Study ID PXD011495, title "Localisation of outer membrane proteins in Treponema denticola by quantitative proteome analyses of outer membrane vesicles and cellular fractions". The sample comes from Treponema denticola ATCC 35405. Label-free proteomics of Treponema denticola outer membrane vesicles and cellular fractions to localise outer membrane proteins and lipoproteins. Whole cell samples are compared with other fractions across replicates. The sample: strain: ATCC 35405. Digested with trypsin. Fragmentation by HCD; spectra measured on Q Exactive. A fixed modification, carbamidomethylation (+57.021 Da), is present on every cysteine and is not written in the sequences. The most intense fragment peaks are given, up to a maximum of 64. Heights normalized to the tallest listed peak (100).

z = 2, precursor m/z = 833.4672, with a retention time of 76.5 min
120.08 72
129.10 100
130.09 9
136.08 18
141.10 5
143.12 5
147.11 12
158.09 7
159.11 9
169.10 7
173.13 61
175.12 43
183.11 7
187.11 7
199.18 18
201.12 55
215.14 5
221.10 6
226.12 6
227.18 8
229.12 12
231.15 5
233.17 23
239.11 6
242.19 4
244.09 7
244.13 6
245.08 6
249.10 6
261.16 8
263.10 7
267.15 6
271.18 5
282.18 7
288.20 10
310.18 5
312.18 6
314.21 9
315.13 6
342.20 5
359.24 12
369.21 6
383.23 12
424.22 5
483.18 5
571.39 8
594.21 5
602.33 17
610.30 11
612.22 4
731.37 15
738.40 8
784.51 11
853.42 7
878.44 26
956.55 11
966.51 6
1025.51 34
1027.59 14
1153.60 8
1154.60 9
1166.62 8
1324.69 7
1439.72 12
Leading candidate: SILSVSLLDKWNYK
Confidence: 0.99
Molecular formula: C78H124N18O22
Monoisotopic mass: 1664.9138 Da
Mass error: +3.7 ppm
Intensity explained: 39%
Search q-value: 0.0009
From protein: Uncharacterized protein (TDE_0843, Q73PF6)
Species: Treponema denticola
Fragment annotation:
120.08 72 ?
129.10 100 y_1-18
130.09 9 y_1-17
136.08 18 Imm-Y
141.10 5 ?
143.12 5 ?
147.11 12 y_1
158.09 7 ?
159.11 9 ?
169.10 7 ?
173.13 61 a_2
175.12 43 ?
183.11 7 b_2-18
187.11 7 ?
199.18 18 ?
201.12 55 b_2
215.14 5 ?
221.10 6 ?
226.12 6 ?
227.18 8 ?
229.12 12 ?
231.15 5 ?
233.17 23 ?
239.11 6 ?
242.19 4 ?
244.09 7 ?
244.13 6 ?
245.08 6 ?
249.10 6 ?
261.16 8 ?
263.10 7 ?
267.15 6 ?
271.18 5 ?
282.18 7 ?
288.20 10 ?
310.18 5 y_2
312.18 6 ?
314.21 9 b_3
315.13 6 ?
342.20 5 LLD internal
359.24 12 ?
369.21 6 ?
383.23 12 b_4-18
424.22 5 y_3
483.18 5 ?
571.39 8 ?
594.21 5 ?
602.33 17 ?
610.30 11 y_4
612.22 4 ?
731.37 15 ?
738.40 8 y_5
784.51 11 ?
853.42 7 y_6
878.44 26 ?
956.55 11 ?
966.51 6 y_7
1025.51 34 ?
1027.59 14 ?
1153.60 8 ?
1154.60 9 ?
1166.62 8 y_9
1324.69 7 ?
1439.72 12 ?